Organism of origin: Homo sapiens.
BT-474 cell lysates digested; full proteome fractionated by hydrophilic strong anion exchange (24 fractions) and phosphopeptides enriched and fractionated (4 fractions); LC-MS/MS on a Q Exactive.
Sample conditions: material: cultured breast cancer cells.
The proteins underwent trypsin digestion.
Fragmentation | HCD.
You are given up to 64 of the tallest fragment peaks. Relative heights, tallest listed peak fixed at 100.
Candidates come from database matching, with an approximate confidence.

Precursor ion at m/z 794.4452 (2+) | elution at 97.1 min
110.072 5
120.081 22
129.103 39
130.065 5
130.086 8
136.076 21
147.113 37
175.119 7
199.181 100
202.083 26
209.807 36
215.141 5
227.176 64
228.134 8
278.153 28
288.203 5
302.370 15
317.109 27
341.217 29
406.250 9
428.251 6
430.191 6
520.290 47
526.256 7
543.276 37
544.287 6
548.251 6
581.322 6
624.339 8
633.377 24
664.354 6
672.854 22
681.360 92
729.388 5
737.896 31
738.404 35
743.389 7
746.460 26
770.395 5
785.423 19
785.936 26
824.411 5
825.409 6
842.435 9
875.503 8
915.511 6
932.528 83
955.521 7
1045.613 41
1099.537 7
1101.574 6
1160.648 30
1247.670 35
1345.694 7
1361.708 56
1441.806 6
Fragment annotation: 147.11 -> y1+, 278.15 -> y2+, 406.25 -> y3+, 520.29 -> y4+, 633.38 -> y5+, 746.46 -> y6+, 875.50 -> y7+, 932.53 -> y8+, 1045.61 -> y9+, 1160.65 -> y10+, 1247.67 -> y11+, 624.34 -> y11++, 1361.71 -> y12+, 681.36 -> y12++, 737.90 -> y13++, 227.18 -> b2+, 341.22 -> b3+, 428.25 -> b4+, 543.28 -> b5+, 842.44 -> b8+, 955.52 -> b9+, 129.10 -> y1-H2O+, 130.09 -> y1-NH3+, 915.51 -> y8-NH3+, 672.85 -> y12-NH3++, 729.39 -> y13-NH3++, 526.26 -> b5-NH3+, 824.41 -> b8-H2O+, 825.41 -> b8-NH3+, 199.18 -> a2+, 785.94 -> prec-NH3++, 202.08 -> internal NS, 228.13 -> internal LN, 317.11 -> internal NSD, 430.19 -> internal LNSD, 738.40 -> y13++ 13C
Top hit: LLNSDLGELINKMK
Confidence: 99%
Modifications: none; Chemical formula: C69H122N18O22S; Theoretical neutral mass: 1586.8702 Da; Organism: Homo sapiens